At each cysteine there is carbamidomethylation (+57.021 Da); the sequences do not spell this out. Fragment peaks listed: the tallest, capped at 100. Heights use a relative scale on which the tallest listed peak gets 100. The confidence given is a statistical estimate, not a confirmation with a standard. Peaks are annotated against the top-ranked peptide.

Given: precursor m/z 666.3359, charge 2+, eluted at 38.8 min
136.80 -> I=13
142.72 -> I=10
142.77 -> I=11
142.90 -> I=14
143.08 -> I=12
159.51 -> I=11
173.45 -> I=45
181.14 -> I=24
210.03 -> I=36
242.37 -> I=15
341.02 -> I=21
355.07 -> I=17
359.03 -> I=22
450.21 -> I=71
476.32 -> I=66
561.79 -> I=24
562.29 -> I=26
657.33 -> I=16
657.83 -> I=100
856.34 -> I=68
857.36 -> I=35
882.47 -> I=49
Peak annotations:
ion	m/z
y1	181.14
y3	476.32
y7	882.47
b4	450.21
b8	856.34
p-H2O++	657.33
p-NH3++	657.83
What it could be:
1. R(+6)GDDSFGDK(+4)YR(+6) (0.25)
2. another sequence or form (0.75)

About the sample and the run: The sample material stems from Homo sapiens. Experimental condition: strain: HEK293T; material: cells; extract: FLAG pull-down of PP7-tagged RNA. Protease used: trypsin. MS/MS on Orbitrap Fusion, fragmentation by HCD.